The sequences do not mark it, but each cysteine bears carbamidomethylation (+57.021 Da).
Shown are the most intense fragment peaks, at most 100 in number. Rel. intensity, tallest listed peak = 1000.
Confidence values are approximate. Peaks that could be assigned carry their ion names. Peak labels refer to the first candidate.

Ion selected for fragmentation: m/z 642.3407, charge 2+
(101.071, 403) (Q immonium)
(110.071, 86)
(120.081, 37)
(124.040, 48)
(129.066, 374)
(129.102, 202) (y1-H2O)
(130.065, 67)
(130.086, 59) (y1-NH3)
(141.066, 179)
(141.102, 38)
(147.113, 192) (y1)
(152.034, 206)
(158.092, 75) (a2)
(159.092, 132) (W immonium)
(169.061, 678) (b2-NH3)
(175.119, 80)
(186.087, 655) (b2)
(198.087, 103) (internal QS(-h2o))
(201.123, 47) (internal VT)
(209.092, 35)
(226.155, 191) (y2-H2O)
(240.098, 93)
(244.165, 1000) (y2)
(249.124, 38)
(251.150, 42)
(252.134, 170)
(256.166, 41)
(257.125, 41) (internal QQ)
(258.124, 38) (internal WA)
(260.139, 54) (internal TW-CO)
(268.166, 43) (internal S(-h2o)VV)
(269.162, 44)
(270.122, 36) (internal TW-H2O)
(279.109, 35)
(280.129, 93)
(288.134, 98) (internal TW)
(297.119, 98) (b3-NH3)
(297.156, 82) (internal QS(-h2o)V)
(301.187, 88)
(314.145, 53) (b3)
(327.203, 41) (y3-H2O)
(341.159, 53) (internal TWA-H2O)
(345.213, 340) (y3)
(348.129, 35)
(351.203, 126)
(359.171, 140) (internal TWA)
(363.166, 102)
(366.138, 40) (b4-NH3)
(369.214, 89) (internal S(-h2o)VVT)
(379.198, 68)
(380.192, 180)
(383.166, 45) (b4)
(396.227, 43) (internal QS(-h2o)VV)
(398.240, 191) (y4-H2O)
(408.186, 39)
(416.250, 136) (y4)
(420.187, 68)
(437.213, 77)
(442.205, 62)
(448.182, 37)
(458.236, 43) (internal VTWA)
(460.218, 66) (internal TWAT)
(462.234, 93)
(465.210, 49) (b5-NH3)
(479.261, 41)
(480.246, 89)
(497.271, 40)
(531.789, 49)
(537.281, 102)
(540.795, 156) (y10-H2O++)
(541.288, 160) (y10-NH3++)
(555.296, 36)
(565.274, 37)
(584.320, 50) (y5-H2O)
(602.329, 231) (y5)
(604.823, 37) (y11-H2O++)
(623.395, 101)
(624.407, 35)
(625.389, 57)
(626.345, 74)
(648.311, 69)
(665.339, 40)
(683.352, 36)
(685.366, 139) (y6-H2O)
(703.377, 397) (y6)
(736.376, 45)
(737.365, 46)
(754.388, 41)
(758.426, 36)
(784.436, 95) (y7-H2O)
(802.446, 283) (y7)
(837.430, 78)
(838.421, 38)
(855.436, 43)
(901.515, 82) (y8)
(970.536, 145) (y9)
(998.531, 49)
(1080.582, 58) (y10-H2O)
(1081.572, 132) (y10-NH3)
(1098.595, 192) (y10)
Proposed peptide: GQQS(-h2o)VVTWATPK - very likely, 90%
Mods: dehydration on S4
Calculated mass: 1282.6670 Da
Explained intensity: 67%
Bond coverage: 10 of 11
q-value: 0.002
Precursor neutral mass: 1282.667 Da

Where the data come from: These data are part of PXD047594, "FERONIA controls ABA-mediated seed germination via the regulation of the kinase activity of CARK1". The analysed material came from Arabidopsis thaliana. Conditions of this sample: material: immunoprecipitated protein; extract: immunoprecipitation, tryptic digest. Proteolytic enzyme: trypsin. MS/MS on Q Exactive HF, fragmentation by HCD.